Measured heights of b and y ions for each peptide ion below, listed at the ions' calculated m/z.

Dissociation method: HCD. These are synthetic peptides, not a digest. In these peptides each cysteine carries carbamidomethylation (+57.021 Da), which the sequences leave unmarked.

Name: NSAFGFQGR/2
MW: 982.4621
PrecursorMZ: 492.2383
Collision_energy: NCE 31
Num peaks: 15
175.119 41 y1
202.082 62 b2
232.140 14 y2
273.119 41 b3
356.182 12 y6++
360.199 16 y3
391.701 3 y7++
420.188 3 b4
435.217 3 y8++
477.209 1 b5
507.267 24 y4
564.289 100 y5
711.357 99 y6
782.394 56 y7
869.426 6 y8

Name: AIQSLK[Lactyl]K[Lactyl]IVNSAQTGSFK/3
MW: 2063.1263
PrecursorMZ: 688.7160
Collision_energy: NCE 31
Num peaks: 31
147.113 18 y1
185.128 38 b2
270.145 8 y5++
294.181 10 y2
313.187 24 b3
334.174 3 y6++
357.213 4 b6++
369.693 1 y7++
381.213 10 y3
400.219 13 b4
413.209 1 y8++
438.235 13 y4
457.271 22 b7++
513.303 10 b5
519.764 3 y10++
539.282 31 y5
576.306 4 y11++
667.341 37 y6
713.419 32 b6
738.378 27 y7
776.422 4 y13++
825.410 45 y8
876.481 1 y15++
913.535 28 b7
939.453 100 y9
1026.619 7 b8
1038.521 42 y10
1125.688 2 b9
1151.605 12 y11
1351.722 3 y12
1551.838 1 y13

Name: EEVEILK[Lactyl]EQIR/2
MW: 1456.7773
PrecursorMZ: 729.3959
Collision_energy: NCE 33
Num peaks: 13
175.119 28 y1
259.092 46 b2
288.203 5 y2
358.161 14 b3
416.262 17 y3
429.756 4 y6++
487.203 13 b4
545.304 41 y4
745.420 77 y5
858.504 100 y6
971.588 64 y7
1100.631 59 y8
1199.699 23 y9

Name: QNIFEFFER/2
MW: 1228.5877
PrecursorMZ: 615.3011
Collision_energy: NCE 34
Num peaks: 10
175.119 34 y1
243.109 22 b2
304.162 7 y2
356.193 7 b3
451.230 18 y3
598.298 52 y4
727.341 58 y5
874.409 100 y6
987.493 36 y7
1101.536 13 y8

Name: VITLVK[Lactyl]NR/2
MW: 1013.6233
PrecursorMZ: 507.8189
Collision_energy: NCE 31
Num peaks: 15
175.119 11 y1
213.160 33 b2
289.162 6 y2
294.677 4 y4++
314.207 14 b3
351.219 1 y5++
401.743 2 y6++
427.292 3 b4
458.285 1 y7++
489.278 24 y3
526.360 1 b5
588.346 44 y4
701.430 25 y5
802.478 100 y6
915.562 6 y7

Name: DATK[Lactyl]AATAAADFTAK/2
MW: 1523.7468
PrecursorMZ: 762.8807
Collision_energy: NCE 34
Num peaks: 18
147.113 12 y1
187.071 24 b2
218.150 13 y2
288.119 10 b3
319.198 22 y3
466.266 39 y4
488.235 7 b4
559.272 9 b5
581.293 20 y5
652.330 22 y6
705.367 3 y14++
723.367 99 y7
731.357 7 b7
794.404 72 y8
895.452 61 y9
966.489 93 y10
1037.526 100 y11
1237.642 14 y12

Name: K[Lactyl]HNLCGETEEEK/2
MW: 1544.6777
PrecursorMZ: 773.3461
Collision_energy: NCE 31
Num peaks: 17
147.113 32 y1
276.155 13 y2
338.182 100 b2
391.684 1 b6++
405.198 7 y3
452.225 18 b3
534.241 4 y4
547.737 3 y9++
565.309 15 b4
635.288 10 y5
725.340 1 b5
764.331 10 y6
782.361 31 b6
821.352 11 y7
981.383 1 y8
1094.467 1 y9
1141.494 1 b9

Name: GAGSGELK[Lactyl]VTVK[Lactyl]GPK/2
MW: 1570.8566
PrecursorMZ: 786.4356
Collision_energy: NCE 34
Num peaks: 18
129.066 12 b2
147.113 40 y1
186.087 13 b3
244.166 23 y2
273.119 8 b4
301.187 60 y3
330.141 5 b5
459.183 5 b6
501.303 54 y4
557.348 4 y9++
600.372 15 y5
701.419 76 y6
772.384 5 b8
800.488 100 y7
1000.604 79 y8
1113.688 41 y9
1242.730 9 y10
1299.752 17 y11

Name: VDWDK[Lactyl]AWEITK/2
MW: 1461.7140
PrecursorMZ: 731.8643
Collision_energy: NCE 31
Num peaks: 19
147.113 83 y1
215.103 59 b2
248.160 100 y2
361.245 25 y3
374.205 8 y6++
401.182 17 b3
487.224 15 b7++
490.287 72 y4
624.817 7 y9++
676.366 46 y5
682.330 10 y10++
716.325 30 b5
747.404 99 y6
787.362 18 b6
947.520 98 y7
1062.547 24 y8
1215.568 6 b9
1248.626 42 y9
1363.653 13 y10

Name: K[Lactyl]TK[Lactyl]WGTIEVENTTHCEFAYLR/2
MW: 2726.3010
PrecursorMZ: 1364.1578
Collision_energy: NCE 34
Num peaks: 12
175.119 58 y1
288.203 23 y2
302.171 50 b2
451.266 30 y3
502.287 100 b3
522.303 26 y4
669.372 40 y5
688.366 25 b4
745.388 30 b5
798.414 14 y6
846.436 12 b6
1088.562 12 b8

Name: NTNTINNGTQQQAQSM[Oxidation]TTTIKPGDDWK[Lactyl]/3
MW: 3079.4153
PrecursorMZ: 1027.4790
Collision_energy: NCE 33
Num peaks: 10
110.071 100 y1++
216.098 6 b2
405.213 7 y2
566.288 51 y9++
930.428 15 b9
1058.486 8 b10
1076.005 9 y18++
1281.099 12 b24++
1338.612 52 b25++
1480.699 7 y12

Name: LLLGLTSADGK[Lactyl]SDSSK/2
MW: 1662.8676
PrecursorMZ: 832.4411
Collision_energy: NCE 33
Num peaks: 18
147.113 13 y1
227.175 77 b2
234.145 5 y2
321.177 13 y3
397.281 27 b4
436.204 9 y4
510.365 5 b5
523.236 32 y5
719.357 8 y14++
723.352 4 y6
780.373 59 y7
895.400 38 y8
966.437 36 y9
1053.469 73 y10
1154.517 100 y11
1267.601 17 y12
1324.623 58 y13
1437.707 26 y14